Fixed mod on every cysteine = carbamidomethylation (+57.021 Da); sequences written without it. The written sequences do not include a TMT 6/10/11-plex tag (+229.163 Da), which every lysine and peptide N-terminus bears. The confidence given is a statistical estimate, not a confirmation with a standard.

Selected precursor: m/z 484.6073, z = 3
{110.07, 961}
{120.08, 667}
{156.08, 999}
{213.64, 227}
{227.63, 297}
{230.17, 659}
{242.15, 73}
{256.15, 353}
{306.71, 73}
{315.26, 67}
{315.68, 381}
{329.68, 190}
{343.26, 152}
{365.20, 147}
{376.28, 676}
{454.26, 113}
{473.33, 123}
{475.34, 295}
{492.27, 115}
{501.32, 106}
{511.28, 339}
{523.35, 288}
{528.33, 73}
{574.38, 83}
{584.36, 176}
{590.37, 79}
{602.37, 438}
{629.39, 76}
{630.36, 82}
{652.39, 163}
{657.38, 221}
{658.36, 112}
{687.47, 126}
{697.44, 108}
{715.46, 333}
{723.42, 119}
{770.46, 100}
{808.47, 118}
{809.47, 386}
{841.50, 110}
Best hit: SHGFAAEFK (firm, 99%)
Backbone bonds with an ion: 7 of 8; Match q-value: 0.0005; Source protein: Double-stranded RNA-specific adenosine deaminase (ADAR, P55265); Residues: 737-745
Interpreted peaks:
{110.07, 961} H immonium
{120.08, 667} F immonium
{156.08, 999} unassigned
{213.64, 227} unassigned
{227.63, 297} b2++
{230.17, 659} intact tag
{242.15, 73} unassigned
{256.15, 353} b3++
{306.71, 73} unassigned
{315.26, 67} unassigned
{315.68, 381} unassigned
{329.68, 190} b4++
{343.26, 152} unassigned
{365.20, 147} b5++
{376.28, 676} y1+
{454.26, 113} b2+
{473.33, 123} unassigned
{475.34, 295} unassigned
{492.27, 115} unassigned
{501.32, 106} unassigned
{511.28, 339} b3+
{523.35, 288} y2+
{528.33, 73} unassigned
{574.38, 83} unassigned
{584.36, 176} unassigned
{590.37, 79} unassigned
{602.37, 438} unassigned
{629.39, 76} unassigned
{630.36, 82} unassigned
{652.39, 163} y3+
{657.38, 221} unassigned
{658.36, 112} unassigned
{687.47, 126} unassigned
{697.44, 108} unassigned
{715.46, 333} unassigned
{723.42, 119} y4+
{770.46, 100} unassigned
{808.47, 118} unassigned
{809.47, 386} unassigned
{841.50, 110} unassigned

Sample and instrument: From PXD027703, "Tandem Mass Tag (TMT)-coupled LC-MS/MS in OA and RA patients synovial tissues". Sample from Homo sapiens. Sample details: run type: fraction series; material: synovial tissue; mixed groups: rheumatoid arthritis pools and osteoarthritis pools; extract: high pH reversed-phase peptide fraction. Enzyme: trypsin. For these measurements the instrument was Q Exactive and fragmentation was done by HCD.